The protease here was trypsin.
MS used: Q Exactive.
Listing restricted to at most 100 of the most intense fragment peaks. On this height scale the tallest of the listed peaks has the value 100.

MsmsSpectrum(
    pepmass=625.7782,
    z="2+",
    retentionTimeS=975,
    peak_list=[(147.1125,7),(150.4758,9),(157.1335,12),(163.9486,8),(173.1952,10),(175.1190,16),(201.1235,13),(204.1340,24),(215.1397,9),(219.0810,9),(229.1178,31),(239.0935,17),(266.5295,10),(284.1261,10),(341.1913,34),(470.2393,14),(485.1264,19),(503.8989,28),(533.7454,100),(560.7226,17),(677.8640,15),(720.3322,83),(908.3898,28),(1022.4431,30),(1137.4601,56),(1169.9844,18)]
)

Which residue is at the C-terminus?
K, that is, lysine.

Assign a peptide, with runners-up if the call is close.
* LDNGMSYEHGK (0.99)

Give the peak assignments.
y1 = 147.11; a2 = 201.12; y2 = 204.13; int MS = 219.08; b2 = 229.12; y3 = 341.19; y4 = 470.24; y10-NH3++ = 560.72; y6 = 720.33; y8 = 908.39; y9 = 1022.44; y10 = 1137.46